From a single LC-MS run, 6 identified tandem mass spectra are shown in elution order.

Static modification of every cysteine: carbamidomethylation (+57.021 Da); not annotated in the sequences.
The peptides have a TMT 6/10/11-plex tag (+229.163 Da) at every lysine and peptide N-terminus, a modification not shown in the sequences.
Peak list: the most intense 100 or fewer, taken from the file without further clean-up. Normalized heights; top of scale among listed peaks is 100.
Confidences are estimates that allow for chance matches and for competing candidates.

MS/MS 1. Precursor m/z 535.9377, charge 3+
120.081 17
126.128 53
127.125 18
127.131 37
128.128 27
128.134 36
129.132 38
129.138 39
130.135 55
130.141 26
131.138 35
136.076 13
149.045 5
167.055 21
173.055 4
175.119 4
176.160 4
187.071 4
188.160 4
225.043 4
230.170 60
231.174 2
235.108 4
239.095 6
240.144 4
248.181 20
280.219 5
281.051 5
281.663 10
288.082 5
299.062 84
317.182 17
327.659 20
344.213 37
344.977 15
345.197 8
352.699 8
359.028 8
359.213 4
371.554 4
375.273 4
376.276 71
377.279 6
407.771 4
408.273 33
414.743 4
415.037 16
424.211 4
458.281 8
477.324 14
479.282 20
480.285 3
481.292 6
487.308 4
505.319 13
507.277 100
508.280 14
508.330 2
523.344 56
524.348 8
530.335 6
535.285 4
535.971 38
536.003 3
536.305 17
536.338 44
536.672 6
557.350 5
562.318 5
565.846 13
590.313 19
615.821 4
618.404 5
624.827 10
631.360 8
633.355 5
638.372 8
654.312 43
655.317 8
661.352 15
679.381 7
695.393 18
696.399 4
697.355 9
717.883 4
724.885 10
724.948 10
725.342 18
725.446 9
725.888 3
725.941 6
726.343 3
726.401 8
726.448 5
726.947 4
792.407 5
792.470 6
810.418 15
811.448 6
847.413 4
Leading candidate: NYM[Oxidation]AADGDFK
Probability correct: 99%
Error: +0.1 ppm | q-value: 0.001 | Source protein: Galectin-1 (LGALS1, P09382)
What each peak is: 376.276: y1, 523.344: y2, 638.372: y3, 695.393: y4, 810.418: y5, 344.213: b1, 507.277: b2, 654.312: b3, 725.342: b4, 792.407: y5-H2O, 590.313: b3-CH4SO, 661.352: b4-CH4SO, 847.413: b6-CH4SO, 479.282: a2, 697.355: a4, 288.082: internal-DGD, 120.081: imm F, 136.076: imm Y, 230.170: cleaved tag, 126.128: reporter ion, 127.125: reporter ion, 127.131: reporter ion, 128.128: reporter ion, 128.134: reporter ion, 129.132: reporter ion, 129.138: reporter ion, 130.135: reporter ion, 130.141: reporter ion, 131.138: reporter ion, 231.174: cleaved tag iso1, 377.279: y1 iso1, 480.285: a2 iso1, 508.280: b2 iso1, 524.348: y2 iso1, 655.317: b3 iso1, 696.399: y4 iso1

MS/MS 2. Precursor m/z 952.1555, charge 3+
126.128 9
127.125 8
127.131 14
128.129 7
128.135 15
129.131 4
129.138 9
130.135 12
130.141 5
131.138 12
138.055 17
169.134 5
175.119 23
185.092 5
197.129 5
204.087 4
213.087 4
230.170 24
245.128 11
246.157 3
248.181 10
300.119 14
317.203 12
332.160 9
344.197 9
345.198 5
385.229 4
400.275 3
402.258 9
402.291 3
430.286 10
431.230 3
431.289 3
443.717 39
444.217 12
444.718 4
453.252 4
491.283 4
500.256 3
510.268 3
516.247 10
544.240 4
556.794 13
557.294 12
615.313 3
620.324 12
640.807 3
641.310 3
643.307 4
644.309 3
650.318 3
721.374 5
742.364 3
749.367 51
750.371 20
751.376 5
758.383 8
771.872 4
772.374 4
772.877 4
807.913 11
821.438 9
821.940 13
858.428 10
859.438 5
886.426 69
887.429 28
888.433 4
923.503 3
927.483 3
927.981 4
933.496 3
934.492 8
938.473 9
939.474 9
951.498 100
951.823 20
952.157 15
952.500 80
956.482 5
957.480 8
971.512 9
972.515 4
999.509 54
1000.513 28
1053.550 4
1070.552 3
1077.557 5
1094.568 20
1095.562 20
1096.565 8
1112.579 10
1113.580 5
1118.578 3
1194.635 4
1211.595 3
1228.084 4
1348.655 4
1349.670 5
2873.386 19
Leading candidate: FNEEHIPDSPFVVPVASPSGDARR with an M+2 precursor
Probability correct: 99%
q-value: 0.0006 | Source protein: Filamin-A (FLNA, P21333)
What each peak is: 175.119: y1, 402.258: y3, 758.383: y7, 1112.579: y11, 556.794: y11++, 821.438: y16++, 927.483: y18++, 491.283: b2, 620.324: b3, 749.367: b4, 886.426: b5, 443.717: b5++, 999.509: b6, 500.256: b6++, 1211.595: b8, 771.872: b11++, 385.229: y3-NH3, 1094.568: y11-H2O, 1194.635: y12-NH3, 640.807: b9-H2O++, 721.374: a4, 858.428: a5, 971.512: a6, 169.134: internal-VP-CO, 185.092: internal-SP, 197.129: internal-VP, 213.087: internal-PD, 245.128: internal-PF, 300.119: internal-PDS, 332.160: internal-SPF, 344.197: internal-PFV, 431.230: internal-SPFV, 544.240: internal-PDSPF, 643.307: internal-PDSPFV, 230.170: cleaved tag, 126.128: reporter ion, 127.125: reporter ion, 127.131: reporter ion, 128.129: reporter ion, 128.135: reporter ion, 129.131: reporter ion, 129.138: reporter ion, 130.135: reporter ion, 130.141: reporter ion, 131.138: reporter ion, 345.198: internal-PFV iso1, 444.217: b5++ iso1, 444.718: b5++ iso2, 557.294: y11++ iso1, 641.310: b9-H2O++ iso1, 644.309: internal-PDSPFV iso1, 750.371: b4 iso1, 751.376: b4 iso2, 772.374: b11++ iso1, 772.877: b11++ iso2, 821.940: y16++ iso1, 859.438: a5 iso1, 887.429: b5 iso1, 888.433: b5 iso2, 927.981: y18++ iso1, 972.515: a6 iso1, 1000.513: b6 iso1, 1095.562: y11-H2O iso1, 1096.565: y11-H2O iso2, 1113.580: y11 iso1

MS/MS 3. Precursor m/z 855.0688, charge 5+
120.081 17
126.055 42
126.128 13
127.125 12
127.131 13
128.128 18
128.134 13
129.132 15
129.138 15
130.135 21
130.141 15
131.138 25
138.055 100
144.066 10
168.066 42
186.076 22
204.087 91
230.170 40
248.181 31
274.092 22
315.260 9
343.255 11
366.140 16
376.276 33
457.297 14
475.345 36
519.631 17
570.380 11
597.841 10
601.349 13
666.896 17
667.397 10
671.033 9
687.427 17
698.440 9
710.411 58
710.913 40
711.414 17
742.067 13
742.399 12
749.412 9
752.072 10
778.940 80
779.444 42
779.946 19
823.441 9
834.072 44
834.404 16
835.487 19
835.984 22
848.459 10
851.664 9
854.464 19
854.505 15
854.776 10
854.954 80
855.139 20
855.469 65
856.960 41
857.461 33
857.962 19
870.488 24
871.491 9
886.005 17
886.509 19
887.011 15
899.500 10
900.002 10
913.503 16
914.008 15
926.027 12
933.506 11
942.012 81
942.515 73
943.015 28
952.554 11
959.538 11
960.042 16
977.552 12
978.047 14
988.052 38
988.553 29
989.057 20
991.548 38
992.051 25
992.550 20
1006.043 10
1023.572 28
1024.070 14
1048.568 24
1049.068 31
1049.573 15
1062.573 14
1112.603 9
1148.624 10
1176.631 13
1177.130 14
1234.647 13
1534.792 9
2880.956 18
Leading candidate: INLQGDIVDRGSTNLGVNQAGFTLHSAIYAARPDVK with an M+2 precursor
Probability correct: 99%
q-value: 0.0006 | Source protein: Alpha-adducin (ADD1, P35611)
What each peak is: 376.276: y1, 475.345: y2, 687.427: y4, 666.896: y10++, 710.411: y11++, 778.940: y12++, 519.631: y12+++, 835.487: y13++, 886.005: y14++, 959.538: y15++, 988.052: y16++, 1023.572: y17++, 343.255: b1, 457.297: b2, 570.380: b3, 698.440: b4, 870.488: b6, 749.412: b12++, 856.960: b14++, 913.503: b15++, 942.012: b16++, 991.548: b17++, 1048.568: b18++, 1112.603: b19++, 1176.631: b21++, 933.506: b16-NH3++, 315.260: a1, 120.081: imm F, 230.170: cleaved tag, 126.128: reporter ion, 127.125: reporter ion, 127.131: reporter ion, 128.128: reporter ion, 128.134: reporter ion, 129.132: reporter ion, 129.138: reporter ion, 130.135: reporter ion, 130.141: reporter ion, 131.138: reporter ion, 667.397: y10++ iso1, 710.913: y11++ iso1, 711.414: y11++ iso2, 779.444: y12++ iso1, 779.946: y12++ iso2, 835.984: y13++ iso1, 857.461: b14++ iso1, 857.962: b14++ iso2, 871.491: b6 iso1, 886.509: y14++ iso1, 887.011: y14++ iso2, 914.008: b15++ iso1, 942.515: b16++ iso1, 943.015: b16++ iso2, 960.042: y15++ iso1, 988.553: y16++ iso1, 989.057: y16++ iso2, 992.051: b17++ iso1, 992.550: b17++ iso2, 1024.070: y17++ iso1, 1049.068: b18++ iso1, 1049.573: b18++ iso2, 1177.130: b21++ iso1

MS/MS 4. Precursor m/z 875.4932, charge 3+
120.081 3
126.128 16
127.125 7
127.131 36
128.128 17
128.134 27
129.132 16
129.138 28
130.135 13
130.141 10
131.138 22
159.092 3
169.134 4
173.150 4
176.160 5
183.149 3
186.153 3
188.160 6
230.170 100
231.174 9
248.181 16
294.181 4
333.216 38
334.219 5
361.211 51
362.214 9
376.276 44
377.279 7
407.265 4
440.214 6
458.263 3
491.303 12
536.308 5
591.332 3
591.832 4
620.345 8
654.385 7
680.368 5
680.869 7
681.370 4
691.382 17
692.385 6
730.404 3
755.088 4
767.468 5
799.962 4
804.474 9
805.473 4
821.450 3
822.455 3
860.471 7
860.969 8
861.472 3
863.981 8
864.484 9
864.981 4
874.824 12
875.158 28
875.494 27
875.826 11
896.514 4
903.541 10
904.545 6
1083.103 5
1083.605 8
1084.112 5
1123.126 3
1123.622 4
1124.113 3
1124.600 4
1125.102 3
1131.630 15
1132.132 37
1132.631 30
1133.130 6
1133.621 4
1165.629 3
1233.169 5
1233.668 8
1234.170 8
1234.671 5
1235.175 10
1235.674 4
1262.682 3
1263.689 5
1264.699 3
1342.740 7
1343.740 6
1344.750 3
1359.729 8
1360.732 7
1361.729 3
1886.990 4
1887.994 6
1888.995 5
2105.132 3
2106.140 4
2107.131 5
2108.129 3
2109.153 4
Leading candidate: MPPVLEERVPINDVLAEDK with an M+2 precursor
Probability correct: 99%
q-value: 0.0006 | Source protein: Small ribosomal subunit protein mS22 (MRPS22, P82650)
What each peak is: 376.276: y1, 491.303: y2, 620.345: y3, 691.382: y4, 804.474: y5, 903.541: y6, 1342.740: y10, 863.981: y13++, 1083.103: y17++, 1131.630: y18++, 361.211: b1, 458.263: b2, 654.385: b4, 767.468: b5, 896.514: b6, 591.332: b8++, 860.471: b13++, 1123.126: y18-NH3++, 1263.689: b9-NH3, 333.216: a1, 874.824: precursor+++, 294.181: internal-PPV, 407.265: internal-PPVL, 440.214: internal-PIND, 536.308: internal-PPVLE, 230.170: cleaved tag, 126.128: reporter ion, 127.125: reporter ion, 127.131: reporter ion, 128.128: reporter ion, 128.134: reporter ion, 129.132: reporter ion, 129.138: reporter ion, 130.135: reporter ion, 130.141: reporter ion, 131.138: reporter ion, 231.174: cleaved tag iso1, 334.219: a1 iso1, 362.214: b1 iso1, 377.279: y1 iso1, 591.832: b8++ iso1, 692.385: y4 iso1, 805.473: y5 iso1, 860.969: b13++ iso1, 861.472: b13++ iso2, 864.484: y13++ iso1, 864.981: y13++ iso2, 875.158: precursor+++ iso1, 875.494: precursor+++ iso2, 875.826: precursor+++ iso3, 904.545: y6 iso1, 1083.605: y17++ iso1, 1084.112: y17++ iso2, 1123.622: y18-NH3++ iso1, 1132.132: y18++ iso1, 1132.631: y18++ iso2, 1133.130: y18++ iso3, 1264.699: b9-NH3 iso1, 1343.740: y10 iso1, 1344.750: y10 iso2

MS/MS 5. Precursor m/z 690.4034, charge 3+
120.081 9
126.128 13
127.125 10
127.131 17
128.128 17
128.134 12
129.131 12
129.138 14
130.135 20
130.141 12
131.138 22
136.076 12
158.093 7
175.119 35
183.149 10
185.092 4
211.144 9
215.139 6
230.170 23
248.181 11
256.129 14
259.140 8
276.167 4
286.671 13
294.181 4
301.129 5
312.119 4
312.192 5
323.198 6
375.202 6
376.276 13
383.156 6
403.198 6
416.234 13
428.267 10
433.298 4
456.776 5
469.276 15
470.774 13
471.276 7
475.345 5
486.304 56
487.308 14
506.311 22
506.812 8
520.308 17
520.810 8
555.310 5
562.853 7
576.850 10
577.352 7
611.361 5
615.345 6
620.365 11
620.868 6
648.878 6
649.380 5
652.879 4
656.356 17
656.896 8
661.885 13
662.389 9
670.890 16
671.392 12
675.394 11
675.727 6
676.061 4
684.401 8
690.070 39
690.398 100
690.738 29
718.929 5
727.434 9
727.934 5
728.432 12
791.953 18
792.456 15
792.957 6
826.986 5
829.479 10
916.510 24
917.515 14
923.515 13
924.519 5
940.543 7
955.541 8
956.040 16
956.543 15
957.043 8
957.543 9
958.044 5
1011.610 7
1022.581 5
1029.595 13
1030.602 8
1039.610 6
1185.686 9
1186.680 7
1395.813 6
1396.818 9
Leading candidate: ADRTPLGVLSTLEPLTR with an M+1 precursor
Probability correct: 99%
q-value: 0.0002 | Source protein: Ras and Rab interactor-like protein (RINL, Q6ZS11)
What each peak is: 175.119: y1, 276.167: y2, 486.304: y4, 615.345: y5, 728.432: y6, 829.479: y7, 916.510: y8, 1029.595: y9, 1185.686: y11, 1395.813: y13, 826.986: y15++, 416.234: b2, 286.671: b3++, 940.543: b7, 470.774: b7++, 1039.610: b8, 520.308: b8++, 576.850: b9++, 620.365: b10++, 670.890: b11++, 727.434: b12++, 791.953: b13++, 158.093: y1-NH3, 259.140: y2-NH3, 469.276: y4-NH3, 555.310: b3-NH3, 656.356: b4-NH3, 923.515: b7-NH3, 1022.581: b8-NH3, 611.361: b10-H2O++, 661.885: b11-H2O++, 1011.610: a8, 684.401: precursor-NH3+++, 690.070: precursor+++, 183.149: internal-PL-CO, 211.144: internal-PL, 215.139: internal-TL, 294.181: internal-TPL-H2O, 312.192: internal-TPL, 230.170: cleaved tag, 126.128: reporter ion, 127.125: reporter ion, 127.131: reporter ion, 128.128: reporter ion, 128.134: reporter ion, 129.131: reporter ion, 129.138: reporter ion, 130.135: reporter ion, 130.141: reporter ion, 131.138: reporter ion, 471.276: b7++ iso1, 487.308: y4 iso1, 520.810: b8++ iso1, 577.352: b9++ iso1, 620.868: b10++ iso1, 662.389: b11-H2O++ iso1, 671.392: b11++ iso1, 727.934: b12++ iso1, 792.456: b13++ iso1, 792.957: b13++ iso2, 917.515: y8 iso1, 924.519: b7-NH3 iso1, 1030.602: y9 iso1, 1186.680: y11 iso1, 1396.818: y13 iso1

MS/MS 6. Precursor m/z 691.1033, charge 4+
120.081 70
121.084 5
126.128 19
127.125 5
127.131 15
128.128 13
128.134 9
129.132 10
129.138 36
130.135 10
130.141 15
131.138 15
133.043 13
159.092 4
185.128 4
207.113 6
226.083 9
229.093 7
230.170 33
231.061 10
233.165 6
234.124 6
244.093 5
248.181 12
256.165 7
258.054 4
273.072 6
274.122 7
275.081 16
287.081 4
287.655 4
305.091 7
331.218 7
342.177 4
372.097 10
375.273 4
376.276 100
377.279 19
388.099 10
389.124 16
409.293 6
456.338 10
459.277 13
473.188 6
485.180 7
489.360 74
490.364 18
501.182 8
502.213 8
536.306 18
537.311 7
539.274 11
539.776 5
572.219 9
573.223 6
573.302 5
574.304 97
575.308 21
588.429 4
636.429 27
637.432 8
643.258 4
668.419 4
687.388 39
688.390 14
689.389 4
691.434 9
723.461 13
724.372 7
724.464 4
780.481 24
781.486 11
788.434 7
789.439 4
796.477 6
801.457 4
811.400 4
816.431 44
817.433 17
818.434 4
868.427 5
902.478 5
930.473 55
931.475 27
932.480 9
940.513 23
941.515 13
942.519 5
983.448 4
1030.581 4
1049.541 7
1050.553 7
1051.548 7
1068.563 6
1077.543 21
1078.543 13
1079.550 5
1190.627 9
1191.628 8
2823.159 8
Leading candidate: TQDLENFLCNNLQCGSFLK with an M+2 precursor
Probability correct: 95%
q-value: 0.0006 | Source protein: T-cell surface glycoprotein CD5 (CD5, P06127)
What each peak is: 376.276: y1, 489.360: y2, 636.429: y3, 723.461: y4, 780.481: y5, 940.513: y6, 1068.563: y7, 331.218: b1, 459.277: b2, 574.304: b3, 687.388: b4, 816.431: b5, 930.473: b6, 1077.543: b7, 1190.627: b8, 1051.548: y7-NH3, 788.434: a5, 902.478: a6, 1049.541: a7, 229.093: internal-NN, 244.093: internal-QD, 274.122: internal-LC, 275.081: internal-CN, 287.081: internal-CGS-H2O, 305.091: internal-CGS, 342.177: internal-NNL, 389.124: internal-CNN, 120.081: imm F, 133.043: imm C(cam), 230.170: cleaved tag, 126.128: reporter ion, 127.125: reporter ion, 127.131: reporter ion, 128.128: reporter ion, 128.134: reporter ion, 129.132: reporter ion, 129.138: reporter ion, 130.135: reporter ion, 130.141: reporter ion, 131.138: reporter ion, 121.084: imm F iso1, 377.279: y1 iso1, 490.364: y2 iso1, 575.308: b3 iso1, 637.432: y3 iso1, 688.390: b4 iso1, 689.389: b4 iso2, 724.464: y4 iso1, 781.486: y5 iso1, 789.439: a5 iso1, 817.433: b5 iso1, 818.434: b5 iso2, 931.475: b6 iso1, 932.480: b6 iso2, 941.515: y6 iso1, 942.519: y6 iso2, 1050.553: a7 iso1, 1078.543: b7 iso1, 1079.550: b7 iso2, 1191.628: b8 iso1

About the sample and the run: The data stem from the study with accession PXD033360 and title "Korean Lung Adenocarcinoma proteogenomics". The sample under study is from Homo sapiens. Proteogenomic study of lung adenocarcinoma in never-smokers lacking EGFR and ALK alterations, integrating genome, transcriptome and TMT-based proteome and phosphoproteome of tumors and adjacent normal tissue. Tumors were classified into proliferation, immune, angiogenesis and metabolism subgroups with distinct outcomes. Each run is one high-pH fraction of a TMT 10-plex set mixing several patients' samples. Enzyme used for proteolysis: trypsin. Instrument: Q Exactive (fragmentation by HCD).